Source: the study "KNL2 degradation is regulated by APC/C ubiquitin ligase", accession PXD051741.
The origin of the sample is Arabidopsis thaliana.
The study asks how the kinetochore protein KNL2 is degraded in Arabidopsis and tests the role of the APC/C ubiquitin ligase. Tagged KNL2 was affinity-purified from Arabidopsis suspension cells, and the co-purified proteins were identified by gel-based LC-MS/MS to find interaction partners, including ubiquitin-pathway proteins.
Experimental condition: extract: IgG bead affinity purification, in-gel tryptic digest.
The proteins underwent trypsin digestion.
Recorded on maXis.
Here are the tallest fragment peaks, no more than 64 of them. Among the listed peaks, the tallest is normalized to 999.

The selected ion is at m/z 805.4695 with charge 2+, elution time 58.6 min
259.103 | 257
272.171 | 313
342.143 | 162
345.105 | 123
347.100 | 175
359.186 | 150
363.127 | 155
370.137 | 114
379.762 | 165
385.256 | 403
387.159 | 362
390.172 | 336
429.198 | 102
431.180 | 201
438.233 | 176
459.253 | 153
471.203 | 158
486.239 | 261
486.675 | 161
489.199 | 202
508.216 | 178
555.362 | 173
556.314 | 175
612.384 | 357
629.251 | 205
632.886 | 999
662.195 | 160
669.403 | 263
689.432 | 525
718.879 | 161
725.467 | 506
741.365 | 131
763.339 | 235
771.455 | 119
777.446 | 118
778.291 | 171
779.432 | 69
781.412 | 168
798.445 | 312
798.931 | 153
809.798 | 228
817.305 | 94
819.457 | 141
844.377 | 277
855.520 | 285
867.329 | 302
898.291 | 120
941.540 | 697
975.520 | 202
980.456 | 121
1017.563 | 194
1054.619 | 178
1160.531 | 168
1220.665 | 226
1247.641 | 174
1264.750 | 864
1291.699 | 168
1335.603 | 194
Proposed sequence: TMLPLLSELGGIIPR 99%
PTMs: none; Molecular formula: C73H128N18O20S; Theoretical neutral mass: 1608.9273 Da; Mass error: -1.8 ppm; Explained intensity: 39%; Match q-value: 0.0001; Neutral mass: 1608.924 Da
Peak assignments: 272.171 (y2), 385.256 (y3), 555.362 (y5), 612.384 (y6), 725.467 (y7), 941.540 (y9), 1054.619 (y10), 1264.750 (y12), 632.886 (y12^2), 689.432 (y13^2), 556.314 (b5), 669.403 (b6)